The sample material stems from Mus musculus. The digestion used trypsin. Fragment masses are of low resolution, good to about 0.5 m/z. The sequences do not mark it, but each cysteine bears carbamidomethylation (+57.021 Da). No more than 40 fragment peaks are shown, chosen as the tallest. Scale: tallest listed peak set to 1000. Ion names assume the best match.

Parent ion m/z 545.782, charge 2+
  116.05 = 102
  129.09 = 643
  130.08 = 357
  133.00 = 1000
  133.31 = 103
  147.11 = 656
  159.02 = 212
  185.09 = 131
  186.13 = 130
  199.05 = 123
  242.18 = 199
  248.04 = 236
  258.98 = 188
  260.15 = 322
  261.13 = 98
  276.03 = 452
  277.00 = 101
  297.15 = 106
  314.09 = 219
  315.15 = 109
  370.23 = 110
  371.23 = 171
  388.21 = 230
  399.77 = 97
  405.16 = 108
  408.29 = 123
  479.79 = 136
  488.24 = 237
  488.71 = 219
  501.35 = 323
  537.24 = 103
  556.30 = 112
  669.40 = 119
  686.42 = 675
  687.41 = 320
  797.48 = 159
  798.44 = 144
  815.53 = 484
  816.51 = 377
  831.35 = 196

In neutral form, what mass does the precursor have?
It comes to 1089.549 Da, via (m/z − 1.00728) × 2.

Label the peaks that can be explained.
- y1, 147.11
- y2, 260.15
- y3, 388.21
- y4, 501.35
- y6, 686.42
- y7, 815.53
- y7++, 408.29
- y8++, 488.24
- b2, 276.03
- b3, 405.16
- b7, 831.35
- y1-H2O, 129.09
- y2-H2O, 242.18
- y3-H2O, 370.23
- y3-NH3, 371.23
- y6-NH3, 669.40
- y7-H2O, 797.48
- a2, 248.04
- y6 iso1, 687.41

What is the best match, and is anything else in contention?
1. DCEGKLQLK: firm

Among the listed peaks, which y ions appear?
y1, y2, y3, y4, y6, y7 and y8.

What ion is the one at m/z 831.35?
That peak, m/z 831.35, is b7: the first 7 residues (DCEGKLQ), charge 1+.

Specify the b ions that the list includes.
b2, b3 and b7.